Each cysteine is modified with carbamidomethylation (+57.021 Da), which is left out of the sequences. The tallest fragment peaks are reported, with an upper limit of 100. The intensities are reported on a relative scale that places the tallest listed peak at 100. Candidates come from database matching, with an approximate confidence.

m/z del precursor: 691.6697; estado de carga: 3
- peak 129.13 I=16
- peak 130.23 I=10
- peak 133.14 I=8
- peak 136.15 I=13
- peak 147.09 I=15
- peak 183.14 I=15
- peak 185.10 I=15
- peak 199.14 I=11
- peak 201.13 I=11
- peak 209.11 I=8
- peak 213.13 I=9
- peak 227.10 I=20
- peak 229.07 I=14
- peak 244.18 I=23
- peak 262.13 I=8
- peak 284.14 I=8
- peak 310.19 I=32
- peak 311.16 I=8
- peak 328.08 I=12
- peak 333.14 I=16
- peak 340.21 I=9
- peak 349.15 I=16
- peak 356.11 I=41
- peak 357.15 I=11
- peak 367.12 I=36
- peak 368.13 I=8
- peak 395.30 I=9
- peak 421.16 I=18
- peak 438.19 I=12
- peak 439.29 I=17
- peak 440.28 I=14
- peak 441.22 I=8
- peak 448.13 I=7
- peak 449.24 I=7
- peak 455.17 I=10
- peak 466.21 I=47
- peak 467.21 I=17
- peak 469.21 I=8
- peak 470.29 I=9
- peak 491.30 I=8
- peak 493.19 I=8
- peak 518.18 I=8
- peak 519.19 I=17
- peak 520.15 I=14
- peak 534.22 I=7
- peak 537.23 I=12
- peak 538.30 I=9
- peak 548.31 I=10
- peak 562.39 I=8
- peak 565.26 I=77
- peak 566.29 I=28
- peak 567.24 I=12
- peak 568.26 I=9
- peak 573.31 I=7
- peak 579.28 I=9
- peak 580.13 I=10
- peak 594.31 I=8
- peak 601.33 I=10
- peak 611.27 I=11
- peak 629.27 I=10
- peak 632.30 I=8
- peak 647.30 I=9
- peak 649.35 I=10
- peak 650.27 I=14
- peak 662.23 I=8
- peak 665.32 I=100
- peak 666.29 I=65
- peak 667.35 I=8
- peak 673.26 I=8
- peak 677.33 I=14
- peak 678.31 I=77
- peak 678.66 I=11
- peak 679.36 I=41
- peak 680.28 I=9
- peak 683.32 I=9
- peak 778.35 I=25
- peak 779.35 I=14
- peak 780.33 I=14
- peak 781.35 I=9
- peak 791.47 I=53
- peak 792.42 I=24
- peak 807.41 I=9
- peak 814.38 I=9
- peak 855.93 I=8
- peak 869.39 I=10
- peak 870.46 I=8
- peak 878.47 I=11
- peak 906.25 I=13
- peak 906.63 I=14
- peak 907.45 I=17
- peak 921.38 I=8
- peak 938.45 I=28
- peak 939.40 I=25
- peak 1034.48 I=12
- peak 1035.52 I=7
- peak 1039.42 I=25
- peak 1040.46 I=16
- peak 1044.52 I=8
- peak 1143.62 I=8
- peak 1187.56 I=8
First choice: NDHVVLIDQTCLPEEYK
Estimated confidence: 0.99
Molecular formula: C90H141N23O31S | Precursor mass error: -0.6 ppm | Matched intensity: 47% | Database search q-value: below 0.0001 | Protein: Methylthioribose-1-phosphate isomerase (mtnA, Q113K5) | Order not fixed by the main ion series: N1-H3, D8-Q9, P13-E14
Peak labels:
- 129.13: y1-H2O
- 136.15: immonium Y
- 147.09: y1
- 310.19: y2
- 333.14: y5 2+
- 349.15: b3-H2O
- 367.12: b3
- 368.13: b3 M+1
- 438.19: a4
- 439.29: y3
- 448.13: b4-H2O
- 449.24: b4-NH3
- 466.21: b4
- 467.21: b4 M+1
- 565.26: b5
- 566.29: b5 M+1
- 647.30: y5-H2O
- 665.32: y5
- 678.31: b6
- 778.35: y6
- 779.35: y6 M+1
- 791.47: b7
- 792.42: b7 M+1
- 921.38: y7-NH3
- 938.45: y7
- 1034.48: b9
- 1035.52: b9 M+1
- 1039.42: y8
- 1040.46: y8 M+1

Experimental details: Material from Trichodesmium erythraeum IMS101 was analysed. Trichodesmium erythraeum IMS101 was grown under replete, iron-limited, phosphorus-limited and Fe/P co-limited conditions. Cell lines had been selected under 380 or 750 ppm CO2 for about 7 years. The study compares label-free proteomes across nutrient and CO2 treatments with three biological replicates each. Experimental condition: strain: IMS101. Digestion of the proteins employed trypsin. Source instrument: Orbitrap Fusion. Fragment masses are of low resolution, good to about 0.5 m/z.